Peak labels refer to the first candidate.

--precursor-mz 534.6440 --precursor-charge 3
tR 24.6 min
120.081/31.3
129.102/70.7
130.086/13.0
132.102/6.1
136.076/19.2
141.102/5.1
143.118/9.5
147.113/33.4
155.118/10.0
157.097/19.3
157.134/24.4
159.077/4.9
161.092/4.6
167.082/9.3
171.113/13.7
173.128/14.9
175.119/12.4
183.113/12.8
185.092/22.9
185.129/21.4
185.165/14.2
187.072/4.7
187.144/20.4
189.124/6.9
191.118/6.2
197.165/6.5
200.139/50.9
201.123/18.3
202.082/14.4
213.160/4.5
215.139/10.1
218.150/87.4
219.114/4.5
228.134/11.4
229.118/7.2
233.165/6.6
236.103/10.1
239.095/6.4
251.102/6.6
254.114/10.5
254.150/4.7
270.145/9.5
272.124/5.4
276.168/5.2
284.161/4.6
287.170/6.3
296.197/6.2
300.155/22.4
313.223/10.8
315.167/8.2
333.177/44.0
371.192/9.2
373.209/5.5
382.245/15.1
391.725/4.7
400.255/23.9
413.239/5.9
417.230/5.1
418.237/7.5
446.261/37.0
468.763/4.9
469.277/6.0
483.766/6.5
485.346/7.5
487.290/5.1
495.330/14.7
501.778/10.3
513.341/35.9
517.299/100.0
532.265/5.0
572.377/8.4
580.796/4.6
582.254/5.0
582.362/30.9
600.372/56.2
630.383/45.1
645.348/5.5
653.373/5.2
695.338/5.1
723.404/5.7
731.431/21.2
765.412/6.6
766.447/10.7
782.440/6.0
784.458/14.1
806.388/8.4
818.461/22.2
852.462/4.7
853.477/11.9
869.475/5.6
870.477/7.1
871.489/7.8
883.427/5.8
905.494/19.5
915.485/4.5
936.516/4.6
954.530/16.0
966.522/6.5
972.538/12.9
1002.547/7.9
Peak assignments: 129.102 = y1-H2O, 130.086 = y1-NH3, 147.113 = y1, 157.097 = int(SP-CO), 157.134 = int(AL-CO), 159.077 = int(DA-CO), 167.082 = int(SP-H2O), 183.113 = b2-NH3, 185.092 = int(SP), 185.129 = int(AL), 187.072 = int(DA), 187.144 = int(TL-CO), 200.139 = b2, 201.123 = y2-NH3, 215.139 = int(TL), 218.150 = y2, 229.118 = int(ID), 254.114 = int(SPS-H2O), 272.124 = int(SPS), 296.197 = b3-NH3, 300.155 = int(AID), 313.223 = b3, 315.167 = y3-H2O, 333.177 = y3, 371.192 = int(AIDA), 373.209 = int(STLA), 382.245 = b4-H2O, 400.255 = b4, 413.239 = int(LAID), 446.261 = y4, 485.346 = a5, 495.330 = b5-H2O, 501.778 = y10^2, 513.341 = b5, 517.299 = y5, 572.377 = a6, 582.362 = b6-H2O, 600.372 = b6, 630.383 = y6, 645.348 = y13^2, 731.431 = y7, 766.447 = b8-H2O, 784.458 = b8, 818.461 = y8, 853.477 = b9-H2O, 871.489 = b9, 905.494 = y9, 954.530 = b10-H2O, 972.538 = b10, 1002.547 = y10
Best candidate: KALSISPSSTLAIDAK, probability 0.99
PTMs: none
Formula: C70H124N18O24
Error: +4.1 ppm
Matched intensity: 74%
Bond coverage: 14 of 15
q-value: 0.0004
Protein's organism: Acetivibrio thermocellus
Neutral mass: 1600.910 Da

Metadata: Proteins were proteolysed with trypsin. Spectra were acquired by HCD fragmentation; the instrument was Q Exactive.